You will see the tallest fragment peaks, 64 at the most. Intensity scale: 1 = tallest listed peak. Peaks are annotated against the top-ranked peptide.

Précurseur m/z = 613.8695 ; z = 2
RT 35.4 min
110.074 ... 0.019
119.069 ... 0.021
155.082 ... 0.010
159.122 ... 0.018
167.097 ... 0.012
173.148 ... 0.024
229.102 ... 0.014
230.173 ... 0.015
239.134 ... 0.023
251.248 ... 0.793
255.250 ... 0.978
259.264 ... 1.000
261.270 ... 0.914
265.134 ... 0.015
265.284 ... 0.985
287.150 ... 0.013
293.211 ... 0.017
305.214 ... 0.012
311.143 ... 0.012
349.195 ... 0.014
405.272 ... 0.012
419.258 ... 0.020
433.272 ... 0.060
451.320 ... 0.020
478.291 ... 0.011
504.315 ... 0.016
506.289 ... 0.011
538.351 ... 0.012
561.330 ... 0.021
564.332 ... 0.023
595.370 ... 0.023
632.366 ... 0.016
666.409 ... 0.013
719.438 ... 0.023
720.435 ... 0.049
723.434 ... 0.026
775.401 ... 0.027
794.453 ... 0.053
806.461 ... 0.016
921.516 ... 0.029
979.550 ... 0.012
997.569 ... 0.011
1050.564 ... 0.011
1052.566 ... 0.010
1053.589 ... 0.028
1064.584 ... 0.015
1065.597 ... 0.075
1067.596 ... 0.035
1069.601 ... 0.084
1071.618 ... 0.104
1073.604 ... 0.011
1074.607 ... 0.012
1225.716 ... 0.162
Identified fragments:
451.320,y1
538.351,y2
595.370,y3
666.409,y4
723.434,y5
433.272,b1
504.315,b2
561.330,b3
632.366,b4
405.272,a1
305.214,cleaved tag
Interpretation: (tmtpro)-QAGAGSK(tmtpro) (prob. 0.90)
Modified residues: a TMTpro tag on the N-terminus and a TMTpro tag on K7 | Bond coverage: 6 of 6 | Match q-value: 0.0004 | From protein: Hormone-sensitive lipase (Lipe, A0A9J7GJL1) | Neutral mass: 1225.724 Da

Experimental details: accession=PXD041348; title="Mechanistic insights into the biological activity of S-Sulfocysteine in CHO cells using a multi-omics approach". Organism(s): Cricetulus griseus. Sample details: run type: fraction series; strain: CHO-K1 GS; material: cells; extract: tryptic peptides, high pH reversed-phase fraction; fraction: fraction 3. Enzyme used for proteolysis: trypsin. The instrument in this experiment was timsTOF Pro.